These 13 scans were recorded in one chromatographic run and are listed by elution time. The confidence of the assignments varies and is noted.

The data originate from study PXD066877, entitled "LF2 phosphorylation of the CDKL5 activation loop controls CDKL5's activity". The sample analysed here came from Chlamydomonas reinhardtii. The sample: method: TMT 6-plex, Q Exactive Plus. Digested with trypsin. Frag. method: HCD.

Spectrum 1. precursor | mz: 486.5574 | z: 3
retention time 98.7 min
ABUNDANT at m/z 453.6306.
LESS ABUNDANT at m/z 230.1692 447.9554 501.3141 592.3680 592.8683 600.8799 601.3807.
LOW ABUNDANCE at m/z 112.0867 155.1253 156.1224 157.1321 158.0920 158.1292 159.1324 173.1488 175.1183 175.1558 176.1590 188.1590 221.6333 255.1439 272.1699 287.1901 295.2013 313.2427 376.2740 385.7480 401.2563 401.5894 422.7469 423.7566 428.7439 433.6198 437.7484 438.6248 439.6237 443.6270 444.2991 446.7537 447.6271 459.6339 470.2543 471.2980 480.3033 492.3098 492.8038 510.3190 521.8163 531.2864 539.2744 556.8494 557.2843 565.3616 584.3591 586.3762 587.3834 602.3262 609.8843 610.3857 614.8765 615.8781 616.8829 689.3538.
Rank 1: (tmt)-GGS(ph)GSNSASATPR [0.45]; else (tmt)-GGSGS(ph)NSASATPR [0.40]
The site of the modification is ambiguous.
Neutral mass: 1456.650 Da
Assigned peaks for the first candidate:
mz,ion
112.0867,imm R-NH3
158.0920,y1-NH3
175.1183,y1
230.1692,tag ion
255.1439,y2-NH3
272.1699,y2
287.1901,b1
470.2543,b4-H3PO4
531.2864,y5
557.2843,b5-H3PO4
602.3262,y6
689.3538,y7

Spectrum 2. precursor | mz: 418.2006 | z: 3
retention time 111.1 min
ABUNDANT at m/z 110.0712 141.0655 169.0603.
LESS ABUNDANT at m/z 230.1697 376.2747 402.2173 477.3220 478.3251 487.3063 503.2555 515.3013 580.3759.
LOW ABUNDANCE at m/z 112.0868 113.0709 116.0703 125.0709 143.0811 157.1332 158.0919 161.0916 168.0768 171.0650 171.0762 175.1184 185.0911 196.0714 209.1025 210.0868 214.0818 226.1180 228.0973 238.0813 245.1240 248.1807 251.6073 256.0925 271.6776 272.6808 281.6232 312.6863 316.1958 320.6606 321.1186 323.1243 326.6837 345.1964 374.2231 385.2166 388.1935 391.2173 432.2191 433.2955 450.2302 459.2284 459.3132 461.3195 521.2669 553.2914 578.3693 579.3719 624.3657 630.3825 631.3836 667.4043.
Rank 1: (tmt)-DGLHAS(ph)TSR [0.85]; else (tmt)-DGLHAST(ph)SR [0.10]
The site of the modification is ambiguous.
Mods: a TMT 6/10/11-plex tag on the N-terminus and phosphorylation on S6
Chemical formula: C45[13C]4H83N15[15N]O20P
Backbone bonds with an ion: 5 of 8
Neutral mass: 1251.580 Da
Assigned peaks for the first candidate:
mz,ion
110.0712,imm H
112.0868,imm R-NH3
158.0919,y1-NH3
175.1184,y1
230.1697,tag ion
245.1240,y2-NH3
320.6606,y6-H3PO4 2+
326.6837,b4 2+
345.1964,b1
374.2231,a2
402.2173,b2
432.2191,y4-H3PO4
487.3063,a3
503.2555,y5-H3PO4
515.3013,b3

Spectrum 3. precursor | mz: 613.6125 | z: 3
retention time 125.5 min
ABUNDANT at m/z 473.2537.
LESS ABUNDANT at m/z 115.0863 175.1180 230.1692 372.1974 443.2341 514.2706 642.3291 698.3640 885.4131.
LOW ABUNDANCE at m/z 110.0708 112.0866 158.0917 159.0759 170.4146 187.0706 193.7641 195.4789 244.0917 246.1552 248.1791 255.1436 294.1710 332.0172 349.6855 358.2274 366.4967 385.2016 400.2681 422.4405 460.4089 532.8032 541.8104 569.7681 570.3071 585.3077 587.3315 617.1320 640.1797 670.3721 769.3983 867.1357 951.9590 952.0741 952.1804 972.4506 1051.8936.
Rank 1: (tmt)-QDPQASGGEGAAAGS(ph)AR [0.99]
Mods: a TMT 6/10/11-plex tag on the N-terminus and phosphorylation on S15
Chemical formula: C67[13C]4H117N23[15N]O31P
Backbone bonds with an ion: 7 of 16
Neutral mass: 1837.816 Da
Assigned peaks:
mz,ion
112.0866,imm R-NH3
158.0917,y1-NH3
159.0759,internal AS
175.1180,y1
187.0706,internal GE
230.1692,tag ion
244.0917,internal GGE
246.1552,y2
358.2274,b1
372.1974,y4-H3PO4
443.2341,y5-H3PO4
473.2537,b2
514.2706,y6-H3PO4
570.3071,b3
585.3077,y7-H3PO4
642.3291,y8-H3PO4
670.3721,a4
698.3640,b4
769.3983,b5
885.4131,y11-H3PO4
972.4506,y12-H3PO4

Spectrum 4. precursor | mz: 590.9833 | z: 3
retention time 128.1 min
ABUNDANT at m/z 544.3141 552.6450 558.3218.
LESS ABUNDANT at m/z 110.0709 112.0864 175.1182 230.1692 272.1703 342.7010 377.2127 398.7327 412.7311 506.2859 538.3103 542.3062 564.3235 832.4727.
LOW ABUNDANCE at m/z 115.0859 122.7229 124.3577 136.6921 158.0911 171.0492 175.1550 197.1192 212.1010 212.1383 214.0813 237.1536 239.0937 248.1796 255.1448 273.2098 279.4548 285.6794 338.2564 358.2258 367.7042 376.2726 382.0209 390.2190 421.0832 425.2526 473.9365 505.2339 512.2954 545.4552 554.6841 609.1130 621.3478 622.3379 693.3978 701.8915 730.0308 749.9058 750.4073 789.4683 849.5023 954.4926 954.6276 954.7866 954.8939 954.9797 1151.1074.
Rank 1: (tmt)-SRPNS(ph)APIGGPRPR [0.98]
Mods: a TMT 6/10/11-plex tag on the N-terminus and phosphorylation on S5
Chemical formula: C69[13C]4H125N25[15N]O23P
Backbone bonds with an ion: 6 of 13
Neutral mass: 1769.928 Da
Assigned peaks:
mz,ion
112.0864,imm R-NH3
158.0911,y1-NH3
175.1182,y1
212.1010,internal GGP
230.1692,tag ion
237.1536,b2 2+
255.1448,y2-NH3
272.1703,y2
285.6794,b3 2+
342.7010,b4 2+
377.2127,b5-H3PO4 2+
412.7311,b6-H3PO4 2+
425.2526,y8 2+
558.3218,parent-H3PO4 3+
622.3379,y6-NH3
832.4727,y8-NH3
849.5023,y8

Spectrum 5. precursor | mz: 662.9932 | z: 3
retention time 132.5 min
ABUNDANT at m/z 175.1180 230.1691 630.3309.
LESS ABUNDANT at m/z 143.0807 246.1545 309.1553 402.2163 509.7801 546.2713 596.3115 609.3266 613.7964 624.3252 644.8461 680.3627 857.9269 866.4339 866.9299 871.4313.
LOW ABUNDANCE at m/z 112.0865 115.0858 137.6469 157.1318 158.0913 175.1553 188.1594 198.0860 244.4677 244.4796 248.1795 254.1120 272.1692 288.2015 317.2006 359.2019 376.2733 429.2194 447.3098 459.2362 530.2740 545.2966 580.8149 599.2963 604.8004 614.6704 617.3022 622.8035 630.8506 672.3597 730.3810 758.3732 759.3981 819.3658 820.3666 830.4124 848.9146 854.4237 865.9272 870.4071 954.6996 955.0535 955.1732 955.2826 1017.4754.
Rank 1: (tmt)-SGGDK(tmt)DAAGAATGGS(ph)AR [0.80]; else (tmt)-SGGDK(tmt)DAAGAAT(ph)GGSAR [0.20]
The site of the modification is ambiguous.
Neutral mass: 1985.958 Da
Assigned peaks for the first candidate:
mz,ion
112.0865,imm R-NH3
115.0858,internal AA-CO
143.0807,internal AA
158.0913,y1-NH3
175.1180,y1
230.1691,tag ion
246.1545,y2
317.2006,b1
429.2194,y5-H3PO4
509.7801,b6 2+
545.2966,b7 2+
546.2713,b4
580.8149,b8 2+
609.3266,b9 2+
630.3309,parent-H3PO4 3+
644.8461,b10 2+
672.3597,y13-H3PO4 2+
680.3627,b11 2+
759.3981,b13 2+
871.4313,y11-H3PO4

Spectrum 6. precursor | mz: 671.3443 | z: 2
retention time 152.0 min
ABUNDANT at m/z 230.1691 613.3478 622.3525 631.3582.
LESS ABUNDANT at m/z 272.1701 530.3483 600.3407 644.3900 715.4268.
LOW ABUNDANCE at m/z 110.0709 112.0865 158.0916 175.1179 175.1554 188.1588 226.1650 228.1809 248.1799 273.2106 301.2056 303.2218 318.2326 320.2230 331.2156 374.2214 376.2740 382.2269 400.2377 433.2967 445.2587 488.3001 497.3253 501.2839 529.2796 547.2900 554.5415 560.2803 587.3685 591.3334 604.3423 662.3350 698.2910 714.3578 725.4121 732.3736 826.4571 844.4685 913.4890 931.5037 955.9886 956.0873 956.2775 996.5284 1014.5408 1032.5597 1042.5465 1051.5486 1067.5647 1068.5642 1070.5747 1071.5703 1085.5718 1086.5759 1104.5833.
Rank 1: (tmt)-TS(ph)EAGGPGK(tmt) [0.98]
Mods: a TMT 6/10/11-plex tag on the N-terminus, phosphorylation on S2 and a TMT 6/10/11-plex tag on K9
Chemical formula: C48[13C]8H95N12[15N]2O21P
Backbone bonds with an ion: 8 of 8
Neutral mass: 1340.674 Da
Assigned peaks:
mz,ion
230.1691,tag ion
303.2218,a1
331.2156,b1
376.2740,y1
400.2377,b2-H3PO4
433.2967,y2
529.2796,b3-H3PO4
530.3483,y3
587.3685,y4
622.3525,parent-H3PO4 2+
644.3900,y5
662.3350,parent-H2O 2+
698.2910,b4
714.3578,b6-H3PO4
715.4268,y6
826.4571,y7-H2O
844.4685,y7
913.4890,y8-H3PO4

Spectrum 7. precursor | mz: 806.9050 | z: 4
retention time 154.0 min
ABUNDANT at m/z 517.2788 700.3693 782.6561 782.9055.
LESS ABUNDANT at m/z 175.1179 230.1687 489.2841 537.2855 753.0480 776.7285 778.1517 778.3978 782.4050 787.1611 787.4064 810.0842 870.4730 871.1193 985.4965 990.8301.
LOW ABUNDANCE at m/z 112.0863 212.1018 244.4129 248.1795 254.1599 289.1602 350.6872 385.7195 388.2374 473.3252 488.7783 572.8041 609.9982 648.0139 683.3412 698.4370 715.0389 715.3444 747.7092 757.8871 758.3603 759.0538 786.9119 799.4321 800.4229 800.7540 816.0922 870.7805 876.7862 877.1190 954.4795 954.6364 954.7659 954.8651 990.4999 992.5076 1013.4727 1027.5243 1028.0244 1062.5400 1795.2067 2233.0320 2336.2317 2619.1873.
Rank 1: (tmt)-SAEPRPHS(ph)APNK(tmt)NNSNDAVPATAAGGR [0.90]
Mods: a TMT 6/10/11-plex tag on the N-terminus, phosphorylation on S8 and a TMT 6/10/11-plex tag on K12
Chemical formula: C125[13C]8H217N42[15N]2O47P
Backbone bonds with an ion: 10 of 26
Neutral mass: 3223.591 Da
Assigned peaks:
mz,ion
112.0863,imm R-NH3
175.1179,y1
230.1687,tag ion
289.1602,y3
350.6872,y8 2+
385.7195,b5 2+
388.2374,b2
489.2841,a3
517.2788,b3
537.2855,b8-H3PO4 2+
572.8041,b9-H3PO4 2+
683.3412,y8-NH3
700.3693,y8
782.4050,parent-H3PO4 4+
782.6561,parent-H3PO4 4+ isotope
782.9055,parent-H3PO4 4+ 2nd isotope
799.4321,y9
870.4730,y10
954.4795,b13-NH3 2+
985.4965,y11
1027.5243,y19 2+
1028.0244,y19 2+ isotope

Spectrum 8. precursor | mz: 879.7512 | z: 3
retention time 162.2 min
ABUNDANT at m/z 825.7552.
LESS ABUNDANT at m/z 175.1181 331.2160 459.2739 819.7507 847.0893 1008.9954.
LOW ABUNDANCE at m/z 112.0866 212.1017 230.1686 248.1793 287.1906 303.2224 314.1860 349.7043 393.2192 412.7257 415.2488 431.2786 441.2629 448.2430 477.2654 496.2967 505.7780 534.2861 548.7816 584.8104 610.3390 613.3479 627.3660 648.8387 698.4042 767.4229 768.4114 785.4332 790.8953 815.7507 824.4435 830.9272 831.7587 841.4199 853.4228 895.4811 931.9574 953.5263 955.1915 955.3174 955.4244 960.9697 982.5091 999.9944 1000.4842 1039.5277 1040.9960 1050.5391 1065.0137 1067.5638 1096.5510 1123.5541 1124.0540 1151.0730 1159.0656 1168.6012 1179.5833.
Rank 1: (tmt)-TQPGPGGASGGM(ox)GATGGPASAGGS(ph)LRR [0.98]
Mods: a TMT 6/10/11-plex tag on the N-terminus, oxidation on M12 and phosphorylation on S24
Chemical formula: C100[13C]4H175N35[15N]O40PS
Backbone bonds with an ion: 10 of 26
Neutral mass: 2636.232 Da
Assigned peaks:
mz,ion
112.0866,imm R-NH3
175.1181,y1
212.1017,internal GPG
230.1686,tag ion
303.2224,a1
314.1860,y6-H3PO4 2+
331.2160,b1
349.7043,y7-H3PO4 2+
393.2192,y8-H3PO4 2+
431.2786,a2
441.2629,b2-H2O
459.2739,b2
477.2654,y10-H3PO4 2+
505.7780,y11-H3PO4 2+
534.2861,y12-H3PO4 2+
584.8104,y13-H3PO4 2+
613.3479,b4
627.3660,y6-H3PO4
648.8387,y15-H3PO4 2+
698.4042,y7-H3PO4
767.4229,b6
785.4332,y8-H3PO4
824.4435,b7
847.0893,parent-H3PO4 3+
895.4811,b8
953.5263,y10-H3PO4
955.4244,y22-H2O 2+
982.5091,b9
1039.5277,b10
1040.9960,y25-H3PO4 2+
1067.5638,y12-H3PO4
1096.5510,b11
1168.6012,y13-H3PO4
1179.5833,b12-CH4SO

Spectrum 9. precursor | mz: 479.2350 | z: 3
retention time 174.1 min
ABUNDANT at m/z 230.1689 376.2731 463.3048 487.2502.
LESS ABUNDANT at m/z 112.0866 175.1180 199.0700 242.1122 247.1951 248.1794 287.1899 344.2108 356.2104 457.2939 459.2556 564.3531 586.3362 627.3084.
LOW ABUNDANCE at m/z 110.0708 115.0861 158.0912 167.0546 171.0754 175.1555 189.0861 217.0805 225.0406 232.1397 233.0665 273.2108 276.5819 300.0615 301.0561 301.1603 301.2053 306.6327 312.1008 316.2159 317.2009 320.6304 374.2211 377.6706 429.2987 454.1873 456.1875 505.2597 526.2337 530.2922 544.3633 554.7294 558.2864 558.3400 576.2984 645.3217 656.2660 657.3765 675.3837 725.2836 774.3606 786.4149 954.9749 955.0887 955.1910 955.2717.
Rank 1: (tmt)-GS(ph)MASETSK(tmt) [0.90]; else (tmt)-GSMAS(ph)ETSK(tmt) [0.10]
The site of the modification is ambiguous.
Mods: a TMT 6/10/11-plex tag on the N-terminus, phosphorylation on S2 and a TMT 6/10/11-plex tag on K9
Chemical formula: C50[13C]8H101N12[15N]2O23PS
Backbone bonds with an ion: 6 of 8
Neutral mass: 1434.683 Da
Assigned peaks for the first candidate:
mz,ion
230.1689,tag ion
287.1899,b1
356.2104,b2-H3PO4
376.2731,y1
454.1873,b2
463.3048,y2
487.2502,b3-H3PO4
558.2864,b4-H3PO4
564.3531,y3
645.3217,b5-H3PO4
656.2660,b4
675.3837,y4-H2O
725.2836,b5-H2O
774.3606,b6-H3PO4

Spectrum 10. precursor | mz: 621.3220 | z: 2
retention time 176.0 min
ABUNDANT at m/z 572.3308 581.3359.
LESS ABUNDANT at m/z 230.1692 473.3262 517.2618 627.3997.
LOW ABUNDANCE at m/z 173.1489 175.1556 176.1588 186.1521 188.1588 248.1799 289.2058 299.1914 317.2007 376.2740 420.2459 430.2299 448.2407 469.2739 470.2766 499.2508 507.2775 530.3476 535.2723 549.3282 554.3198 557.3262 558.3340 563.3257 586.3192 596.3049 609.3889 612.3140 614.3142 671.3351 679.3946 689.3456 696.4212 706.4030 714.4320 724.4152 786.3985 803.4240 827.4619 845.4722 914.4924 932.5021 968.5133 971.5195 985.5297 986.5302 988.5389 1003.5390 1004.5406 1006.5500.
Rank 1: (tmt)-SMS(ph)PGPK(tmt) [0.99]
Mods: a TMT 6/10/11-plex tag on the N-terminus, phosphorylation on S3 and a TMT 6/10/11-plex tag on K7
Chemical formula: C45[13C]8H91N10[15N]2O17PS
Backbone bonds with an ion: 6 of 6
Neutral mass: 1240.629 Da
Assigned peaks:
mz,ion
230.1692,tag ion
289.2058,a1
317.2007,b1
376.2740,y1
420.2459,a2
430.2299,b2-H2O
448.2407,b2
473.3262,y2
517.2618,b3-H3PO4
530.3476,y3
572.3308,parent-H3PO4 2+
609.3889,y4-H2O
612.3140,parent-H2O 2+
614.3142,b4-H3PO4
627.3997,y4
671.3351,b5-H3PO4
696.4212,y5-H3PO4
827.4619,y6-H3PO4

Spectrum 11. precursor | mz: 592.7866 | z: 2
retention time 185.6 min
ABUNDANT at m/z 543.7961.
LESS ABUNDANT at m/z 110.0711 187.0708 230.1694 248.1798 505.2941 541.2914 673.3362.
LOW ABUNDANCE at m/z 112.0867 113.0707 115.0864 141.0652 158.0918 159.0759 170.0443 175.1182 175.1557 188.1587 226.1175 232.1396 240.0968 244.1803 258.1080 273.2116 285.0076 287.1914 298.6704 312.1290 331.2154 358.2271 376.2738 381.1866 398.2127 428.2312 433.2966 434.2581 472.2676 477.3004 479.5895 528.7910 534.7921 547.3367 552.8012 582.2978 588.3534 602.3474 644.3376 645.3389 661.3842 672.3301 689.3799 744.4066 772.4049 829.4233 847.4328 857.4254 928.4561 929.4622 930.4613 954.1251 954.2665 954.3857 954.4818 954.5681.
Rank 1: (tmt)-GFAPSPS(ph)GR [0.90]; else (tmt)-GFAPS(ph)PSGR [0.10]
The site of the modification is ambiguous.
Mods: a TMT 6/10/11-plex tag on the N-terminus and phosphorylation on S7
Chemical formula: C46[13C]4H79N13[15N]O17P
Backbone bonds with an ion: 7 of 8
Neutral mass: 1183.559 Da
Assigned peaks for the first candidate:
mz,ion
112.0867,imm R-NH3
158.0918,y1-NH3
175.1182,y1
230.1694,tag ion
232.1396,y2
287.1914,b1
398.2127,y4-H3PO4
434.2581,b2
477.3004,a3
505.2941,b3
543.7961,parent-H3PO4 2+
582.2978,y6-H3PO4
602.3474,b4
661.3842,a5
689.3799,b5

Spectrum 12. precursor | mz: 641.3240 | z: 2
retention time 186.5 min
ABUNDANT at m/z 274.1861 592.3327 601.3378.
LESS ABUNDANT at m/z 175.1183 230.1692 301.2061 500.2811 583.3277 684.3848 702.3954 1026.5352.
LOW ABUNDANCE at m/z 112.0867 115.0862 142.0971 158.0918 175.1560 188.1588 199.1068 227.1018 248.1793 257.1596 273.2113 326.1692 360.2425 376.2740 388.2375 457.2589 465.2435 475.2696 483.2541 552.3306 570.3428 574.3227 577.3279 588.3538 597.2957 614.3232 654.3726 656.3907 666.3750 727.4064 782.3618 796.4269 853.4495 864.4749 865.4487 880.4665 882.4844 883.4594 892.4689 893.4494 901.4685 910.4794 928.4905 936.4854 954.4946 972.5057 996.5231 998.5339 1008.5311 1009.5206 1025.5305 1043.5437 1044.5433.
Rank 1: (tmt)-ASS(ph)LNPEVR [0.99]
Mods: a TMT 6/10/11-plex tag on the N-terminus and phosphorylation on S3
Chemical formula: C48[13C]4H90N14[15N]O20P
Backbone bonds with an ion: 7 of 8
Neutral mass: 1280.633 Da
Assigned peaks:
mz,ion
112.0867,imm R-NH3
158.0918,y1-NH3
175.1183,y1
199.1068,internal PE-CO
227.1018,internal PE
230.1692,tag ion
257.1596,y2-NH3
273.2113,a1
274.1861,y2
301.2061,b1
326.1692,internal PEV
360.2425,a2
388.2375,b2
457.2589,b3-H3PO4
483.2541,y4-NH3
500.2811,y4
570.3428,b4-H3PO4
592.3327,parent-H3PO4 2+
597.2957,y5-NH3
614.3232,y5
684.3848,b5-H3PO4
727.4064,y6
782.3618,b5
796.4269,y7-H3PO4
883.4594,y8-H3PO4
910.4794,b7-H3PO4

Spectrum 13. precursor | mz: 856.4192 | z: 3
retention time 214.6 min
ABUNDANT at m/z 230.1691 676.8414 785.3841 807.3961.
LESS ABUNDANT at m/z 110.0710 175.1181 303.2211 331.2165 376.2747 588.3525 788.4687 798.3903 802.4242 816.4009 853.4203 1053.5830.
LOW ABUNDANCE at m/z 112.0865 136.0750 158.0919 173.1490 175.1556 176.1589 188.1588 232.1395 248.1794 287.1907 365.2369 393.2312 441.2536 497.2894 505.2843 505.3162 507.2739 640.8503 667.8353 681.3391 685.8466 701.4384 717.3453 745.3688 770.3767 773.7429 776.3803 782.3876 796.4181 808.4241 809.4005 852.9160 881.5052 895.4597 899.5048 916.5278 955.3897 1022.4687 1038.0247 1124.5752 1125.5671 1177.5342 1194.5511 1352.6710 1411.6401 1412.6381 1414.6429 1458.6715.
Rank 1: (tmt)-TPS(ph)LRDQPMDHQSLM(ox)EK(tmt) [0.98]
Mods: a TMT 6/10/11-plex tag on the N-terminus, phosphorylation on S3, oxidation on M15 and a TMT 6/10/11-plex tag on K17
Chemical formula: C99[13C]8H178N27[15N]2O37PS2
Backbone bonds with an ion: 3 of 16
Neutral mass: 2566.236 Da
Assigned peaks:
mz,ion
110.0710,imm H
112.0865,imm R-NH3
230.1691,tag ion
303.2211,a1
331.2165,b1
376.2747,y1
441.2536,b6-H3PO4 2+
497.2894,b3-H3PO4
505.2843,b7-H3PO4 2+
505.3162,y2
588.3525,y3-CH4SO
676.8414,b10-H3PO4 2+
701.4384,y4-CH4SO
745.3688,b11-H3PO4 2+
788.4687,y5-CH4SO
809.4005,b12-H3PO4 2+
852.9160,b13-H3PO4 2+
881.5052,b6-H3PO4
916.5278,y6-CH4SO
1053.5830,y7-CH4SO
1352.6710,b10-H3PO4